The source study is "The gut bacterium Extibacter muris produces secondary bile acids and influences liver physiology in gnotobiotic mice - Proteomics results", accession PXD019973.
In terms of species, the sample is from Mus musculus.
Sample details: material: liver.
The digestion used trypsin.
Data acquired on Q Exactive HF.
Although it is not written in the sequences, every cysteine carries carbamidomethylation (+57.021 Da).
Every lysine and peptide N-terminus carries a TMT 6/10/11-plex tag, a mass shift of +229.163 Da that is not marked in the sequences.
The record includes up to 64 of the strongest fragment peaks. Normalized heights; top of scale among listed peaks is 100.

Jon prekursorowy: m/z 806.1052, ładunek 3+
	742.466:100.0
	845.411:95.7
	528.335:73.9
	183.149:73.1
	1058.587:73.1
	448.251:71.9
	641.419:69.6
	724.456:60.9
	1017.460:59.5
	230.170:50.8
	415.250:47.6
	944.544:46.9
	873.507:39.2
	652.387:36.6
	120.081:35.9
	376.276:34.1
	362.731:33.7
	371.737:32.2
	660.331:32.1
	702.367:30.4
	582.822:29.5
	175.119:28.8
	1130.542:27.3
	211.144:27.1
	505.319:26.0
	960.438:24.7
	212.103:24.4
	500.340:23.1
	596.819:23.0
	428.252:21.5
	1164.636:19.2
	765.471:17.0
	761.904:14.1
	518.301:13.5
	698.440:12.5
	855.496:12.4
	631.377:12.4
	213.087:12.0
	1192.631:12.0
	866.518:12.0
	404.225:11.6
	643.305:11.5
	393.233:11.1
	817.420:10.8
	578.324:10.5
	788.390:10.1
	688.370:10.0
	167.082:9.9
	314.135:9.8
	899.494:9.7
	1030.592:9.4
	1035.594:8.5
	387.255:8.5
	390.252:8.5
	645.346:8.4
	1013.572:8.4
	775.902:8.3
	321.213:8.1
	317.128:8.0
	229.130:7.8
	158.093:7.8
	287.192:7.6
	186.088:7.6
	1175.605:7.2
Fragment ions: immonium F at 120.081 | intact tag at 230.170 | y1 at 376.276 | b1 at 393.233 | y2 at 505.319 | b9^2+ at 596.819 | b3-NH3 at 631.377 | b10^2+ at 645.346 | y3 at 652.387 | b11^2+ at 702.367 | y4 at 765.471 | b12^2+ at 775.902 | b13-H2O^2+ at 817.420 | y5 at 866.518 | b7-NH3 at 899.494 | a9 at 1164.636 | b9-NH3 at 1175.605 | b9 at 1192.631
Interpretation: YVRPGGGFEPNFTLFEK, high
Chemical formula: C109[13C]8H172N24[15N]2O29
Monoisotopic mass: 2415.2993 Da
Intensity explained: 21%
Backbone bonds with an ion: 9 of 16
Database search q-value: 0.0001
Source protein: Glutathione peroxidase 1 (Gpx1, P11352)
Organism: Mus musculus
Neutral mass: 2415.294 Da
Residues whose order the peaks leave open: V2-E9